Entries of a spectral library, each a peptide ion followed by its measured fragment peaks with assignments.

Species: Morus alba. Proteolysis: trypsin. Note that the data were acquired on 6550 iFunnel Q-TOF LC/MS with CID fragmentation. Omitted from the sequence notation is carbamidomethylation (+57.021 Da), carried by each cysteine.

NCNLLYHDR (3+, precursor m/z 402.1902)
66.032	9	?
70.028	9	?
72.080	16	?
86.095	93	immonium L/I
87.054	100	a1
88.038	25	immonium D
102.053	12	?
110.070	14	immonium H
112.086	18	immonium R-NH3
130.082	16	?
132.075	45	?
136.074	33	immonium Y
145.044	8	?
147.112	24	?
175.117	24	y1
200.138	12	?
213.033	12	?
275.078	24	b2
279.641	21	?
288.659	21	?
294.136	10	?
295.634	32	y4^2
296.032	8	?
296.136	51	?
343.168	10	y5-H2O^2
352.177	67	y5^2
353.188	21	?
354.827	15	?
358.833	22	?
360.499	43	?
371.155	12	?
372.101	11	?
375.824	16	?
376.836	36	?
377.825	21	?
380.733	8	?
381.825	21	?
390.835	18	?
392.677	9	?
396.507	30	p-NH3^3
396.844	34	p-NH3^3 M+1
409.216	22	?
427.200	20	y3
428.259	12	?
449.208	12	?
465.745	61	y7^2
470.745	10	?
502.203	21	b4
505.262	19	?
509.731	11	?
515.316	28	?
519.759	8	?
546.257	11	?
547.224	10	?
549.221	11	?
550.749	24	?
556.250	16	?
576.301	25	?
586.743	8	?
590.260	22	y4
594.264	12	?
689.384	11	?
690.375	9	?
703.342	14	y5
Match confidence: very likely

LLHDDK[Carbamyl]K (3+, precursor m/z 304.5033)
58.064	6	?
84.080	12	immonium K-NH3
84.675	6	?
86.095	100	immonium L/I
87.100	9	immonium L/I M+1
88.036	5	?
91.053	7	?
120.080	5	?
127.087	4	?
129.103	5	y1-H2O
131.087	7	?
136.076	5	?
147.113	11	y1
159.076	7	?
184.035	3	?
185.163	9	?
189.086	7	?
191.117	5	?
199.181	5	a2
201.097	6	?
202.977	5	?
212.234	4	?
232.139	6	?
240.135	9	b4^2
245.166	4	?
246.116	4	?
249.161	11	?
251.148	6	?
253.630	4	?
258.122	4	?
261.194	3	?
263.924	3	?
274.061	5	?
277.155	13	?
286.898	5	?
289.834	5	?
290.164	27	?
294.681	9	?
298.830	19	p-NH3^3
313.170	5	?
318.211	7	y2
331.201	4	?
333.184	32	?
334.657	4	y5-NH3^2
343.165	9	y5^2
347.193	3	?
370.195	8	?
375.696	4	?
378.206	17	?
378.702	5	?
391.195	7	y6-NH3^2
391.689	4	?
395.150	7	?
399.709	45	y6^2
406.196	6	?
417.207	5	?
423.222	5	?
426.728	4	?
446.263	9	?
447.736	12	?
481.202	6	LHDD internal
515.209	3	?
531.243	3	y4-NH3
627.295	4	?
Match confidence: very likely

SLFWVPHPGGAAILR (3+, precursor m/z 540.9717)
70.065	6	immonium P
72.080	14	immonium V
74.057	12	?
86.095	26	immonium L/I
120.081	55	immonium F
129.099	5	?
135.040	6	?
147.112	5	?
166.081	7	?
173.127	100	a2
175.084	19	?
187.146	6	?
201.122	39	b2
207.121	9	PH-CO internal
212.106	5	?
225.050	8	?
235.117	38	PH internal
255.112	6	?
257.116	5	?
303.574	9	?
323.078	5	?
327.141	5	?
334.154	9	FW internal
335.164	7	?
348.189	10	b3
361.665	8	?
375.651	5	?
377.726	9	y8^2
378.245	5	?
381.197	8	?
384.198	20	?
403.183	5	?
423.725	6	?
429.206	5	?
433.222	6	FWV internal
435.102	6	?
436.220	6	?
446.257	7	y9^2
460.897	6	?
468.259	6	?
470.694	4	?
492.295	5	?
494.786	49	y10^2
495.278	9	?
495.879	5	?
503.511	7	?
503.579	11	?
516.214	6	?
520.262	5	WVPH internal
534.958	9	p-H2O^3
544.322	36	y11^2
544.832	31	?
545.217	5	?
605.354	5	?
637.357	19	y12^2
657.400	9	y7
657.767	6	?
687.317	11	?
710.897	44	y13^2
723.780	5	?
725.418	6	?
754.455	18	y8
871.488	4	?
988.566	7	y10
Match confidence: near certain

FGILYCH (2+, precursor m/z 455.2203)
69.068	4	?
70.061	11	?
72.079	5	?
84.083	5	?
86.096	100	immonium L/I
102.053	6	?
120.079	41	immonium F
121.085	6	?
125.057	4	?
177.100	4	a2
182.079	5	?
183.146	3	?
193.128	5	?
201.125	4	?
205.097	8	b2
213.089	4	?
235.115	5	?
243.126	4	?
256.638	7	?
273.157	3	?
299.074	6	?
307.068	4	?
316.105	7	y2
318.183	5	b3
330.202	6	?
353.174	11	y5^2
370.219	23	?
374.234	3	?
385.252	25	?
387.212	5	?
387.260	5	?
389.249	8	?
398.734	5	?
403.271	3	?
404.639	6	?
412.227	6	?
420.242	5	?
432.281	4	?
436.958	4	?
438.155	4	?
438.393	4	?
440.606	5	?
447.266	10	?
448.222	7	?
449.854	6	?
457.750	5	?
457.887	3	?
466.262	5	?
479.170	19	y3
493.977	9	?
494.264	5	?
499.339	4	?
529.293	5	?
536.218	8	?
582.294	6	?
592.249	19	y4
632.734	4	?
661.695	5	?
693.408	5	?
705.344	5	y5
739.430	5	?
762.359	4	y6
796.441	8	?
863.442	7	?
Match confidence: very likely